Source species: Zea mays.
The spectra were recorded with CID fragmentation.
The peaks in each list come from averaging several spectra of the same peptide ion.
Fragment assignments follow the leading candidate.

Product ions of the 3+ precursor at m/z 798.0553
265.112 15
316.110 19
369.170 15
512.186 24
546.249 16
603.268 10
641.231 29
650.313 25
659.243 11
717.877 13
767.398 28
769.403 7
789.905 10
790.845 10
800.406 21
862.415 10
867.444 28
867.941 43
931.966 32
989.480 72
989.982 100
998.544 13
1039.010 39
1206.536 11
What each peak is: 800.41 = y7; 998.54 = y9; 717.88 = y13 2+; 767.40 = y14 2+; 867.44 = y16 2+; 931.97 = y17 2+; 989.48 = y18 2+; 1039.01 = y19 2+; 316.11 = b3; 659.24 = b6; 512.19 = b5-H2O; 641.23 = b6-H2O; 867.94 = y16 2+ M+1; 989.98 = y18 2+ M+1
Shortlist:
1. EGEVDEAEVEVHAVVAQEPEVK - 90%
Formula: C102H162N26O40
Intensity explained: 78%
Cleavages seen: 8 of 21
Order taken from the database: E1-E3, A7-E8, E10-A13, A16-K22